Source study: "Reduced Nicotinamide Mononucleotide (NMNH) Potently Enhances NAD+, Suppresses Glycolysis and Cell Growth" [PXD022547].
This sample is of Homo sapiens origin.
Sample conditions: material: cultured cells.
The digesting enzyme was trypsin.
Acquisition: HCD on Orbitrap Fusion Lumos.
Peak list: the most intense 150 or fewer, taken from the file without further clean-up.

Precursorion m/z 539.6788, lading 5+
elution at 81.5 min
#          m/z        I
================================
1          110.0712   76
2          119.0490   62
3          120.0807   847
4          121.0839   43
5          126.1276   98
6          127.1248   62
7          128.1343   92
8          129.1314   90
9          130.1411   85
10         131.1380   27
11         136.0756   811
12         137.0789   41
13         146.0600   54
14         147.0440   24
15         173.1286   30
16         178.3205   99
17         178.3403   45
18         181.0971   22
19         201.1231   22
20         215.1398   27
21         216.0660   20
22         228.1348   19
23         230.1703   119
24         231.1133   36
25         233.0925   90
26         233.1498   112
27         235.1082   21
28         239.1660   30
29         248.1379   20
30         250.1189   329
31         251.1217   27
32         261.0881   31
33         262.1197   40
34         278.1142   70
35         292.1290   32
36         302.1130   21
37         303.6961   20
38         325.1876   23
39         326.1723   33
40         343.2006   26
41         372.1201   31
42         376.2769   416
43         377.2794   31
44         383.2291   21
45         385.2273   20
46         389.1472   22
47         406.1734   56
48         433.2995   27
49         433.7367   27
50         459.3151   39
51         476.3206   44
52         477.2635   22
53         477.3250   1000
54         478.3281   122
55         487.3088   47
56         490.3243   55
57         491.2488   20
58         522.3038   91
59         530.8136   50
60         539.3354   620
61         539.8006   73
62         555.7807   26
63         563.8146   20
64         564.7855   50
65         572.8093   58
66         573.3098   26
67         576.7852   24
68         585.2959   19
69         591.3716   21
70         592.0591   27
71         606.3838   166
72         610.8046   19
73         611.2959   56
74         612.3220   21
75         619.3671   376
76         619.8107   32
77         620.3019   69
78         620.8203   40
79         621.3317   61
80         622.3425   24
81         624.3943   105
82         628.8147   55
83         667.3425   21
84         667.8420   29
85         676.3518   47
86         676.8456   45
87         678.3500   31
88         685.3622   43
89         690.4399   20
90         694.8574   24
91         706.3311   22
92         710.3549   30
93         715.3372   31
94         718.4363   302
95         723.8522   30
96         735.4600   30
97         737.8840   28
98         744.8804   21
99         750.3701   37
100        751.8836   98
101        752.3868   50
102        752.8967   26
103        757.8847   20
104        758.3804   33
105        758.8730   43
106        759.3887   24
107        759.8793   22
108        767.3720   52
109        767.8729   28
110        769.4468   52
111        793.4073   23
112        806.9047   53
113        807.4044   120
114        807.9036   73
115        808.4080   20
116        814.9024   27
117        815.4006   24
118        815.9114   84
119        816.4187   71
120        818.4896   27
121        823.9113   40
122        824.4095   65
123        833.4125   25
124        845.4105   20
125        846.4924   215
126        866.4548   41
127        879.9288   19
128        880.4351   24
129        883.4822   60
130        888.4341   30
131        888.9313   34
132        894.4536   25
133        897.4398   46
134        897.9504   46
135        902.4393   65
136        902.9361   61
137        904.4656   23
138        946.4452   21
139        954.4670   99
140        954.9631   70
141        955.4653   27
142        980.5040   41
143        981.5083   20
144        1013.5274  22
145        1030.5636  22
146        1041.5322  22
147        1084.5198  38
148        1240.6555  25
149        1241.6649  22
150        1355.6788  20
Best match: NYQFDFLRPQHSLFNYFTK[TMT6plex], probability 99%
Mods: a TMT 6/10/11-plex tag on K19
Chemical formula: C126[13C]4H181N30[15N]O32
Precursor mass error: -0.6 ppm
Backbone bonds with an ion: 11 of 18
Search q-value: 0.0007
Protein match: Splicing factor 3A subunit 1 (SF3A1, Q15459)
Position in protein: 192-210
Taxon: Homo sapiens
Measured neutral mass: 2693.358 Da
Peaks accounted for:
mz,ion
376.2769,y1
477.3250,y2
239.1660,y2^2
624.3943,y3
278.1142,b2
406.1734,b3
1084.5198,b8
723.8522,b11^2
767.3720,b12^2
823.9113,b13^2
897.4398,b14^2
954.4670,b15^2
459.3151,y2-18
606.3838,y3-18
303.6961,y3-18^2
769.4468,y4-18
385.2273,y4-18^2
883.4822,y5-18
1030.5636,y6-18
261.0881,b2-17
389.1472,b3-17
715.3372,b11-17^2
814.9024,b13-18^2
888.4341,b14-18^2
250.1189,a2
173.1286,int(SL-28)
201.1231,int(SL)
262.1197,int(FN)
292.1290,int(YQ)
110.0712,H immonium
120.0807,F immonium
136.0756,Y immonium
230.1703,cleaved tag
126.1276,tag reporter
127.1248,tag reporter
128.1343,tag reporter
129.1314,tag reporter
130.1411,tag reporter
131.1380,tag reporter
121.0839,F immonium M+1
137.0789,Y immonium M+1
251.1217,a2 M+1
377.2794,y1 M+1
478.3281,y2 M+1
767.8729,b12^2 M+1
815.4006,b13-18^2 M+1
824.4095,b13^2 M+1
888.9313,b14-18^2 M+1
954.9631,b15^2 M+1
955.4653,b15^2 M+2